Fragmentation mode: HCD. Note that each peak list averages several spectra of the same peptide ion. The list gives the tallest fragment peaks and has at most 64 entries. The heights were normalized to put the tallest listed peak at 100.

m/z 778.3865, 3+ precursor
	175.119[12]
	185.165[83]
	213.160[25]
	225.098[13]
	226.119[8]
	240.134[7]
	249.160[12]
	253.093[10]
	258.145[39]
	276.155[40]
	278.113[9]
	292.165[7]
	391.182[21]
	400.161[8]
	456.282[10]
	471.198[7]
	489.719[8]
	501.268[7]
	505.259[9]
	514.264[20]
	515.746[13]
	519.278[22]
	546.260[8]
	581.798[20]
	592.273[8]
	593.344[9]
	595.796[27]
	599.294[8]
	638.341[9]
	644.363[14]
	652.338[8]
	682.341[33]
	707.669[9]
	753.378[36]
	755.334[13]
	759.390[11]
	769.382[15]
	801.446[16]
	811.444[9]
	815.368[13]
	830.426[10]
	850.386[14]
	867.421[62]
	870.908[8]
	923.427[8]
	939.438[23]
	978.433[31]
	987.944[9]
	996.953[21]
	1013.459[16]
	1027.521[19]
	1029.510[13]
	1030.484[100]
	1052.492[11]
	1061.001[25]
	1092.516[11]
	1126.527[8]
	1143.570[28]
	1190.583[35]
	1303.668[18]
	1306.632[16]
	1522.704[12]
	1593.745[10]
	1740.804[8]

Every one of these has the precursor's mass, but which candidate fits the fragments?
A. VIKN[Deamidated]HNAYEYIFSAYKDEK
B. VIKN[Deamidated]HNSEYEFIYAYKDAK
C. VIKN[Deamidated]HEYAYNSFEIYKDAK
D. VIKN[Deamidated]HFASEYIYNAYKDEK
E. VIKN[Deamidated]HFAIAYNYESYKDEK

D, VIKN[Deamidated]HFASEYIYNAYKDEK. Matched fragment ions of the b and y series: 14 for A, 9 for B, 8 for C, 28 for D and 17 for E.

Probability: 99%
Peak annotations:
mz,ion
185.17,a2
213.16,b2
225.10,int N[Deamidated]H-28
253.09,int N[Deamidated]H
258.15,y2-18
276.16,y2
278.11,int YN
292.17,int YK
391.18,y3
400.16,int N[Deamidated]HF
456.28,b4
471.20,int N[Deamidated]HFA
501.27,y4-18
505.26,b9-18^2+
514.26,b9^2+
515.75,y8^2+
519.28,y4
593.34,b5
595.80,b10^2+
652.34,b11^2+
682.34,y5
707.67,y17^3+
753.38,y6
811.44,b7
867.42,y7
870.91,y14^2+
939.44,y15^2+
987.94,y16-18^2+
996.95,y16^2+
1013.46,y8-17
1027.52,b9
1029.51,b17^2+
1030.48,y8
1052.49,y17-17^2+
1061.00,y17^2+
1143.57,y9
1190.58,b10
1303.67,b11
1306.63,y10
1522.70,y12
1593.75,y13
1740.80,y14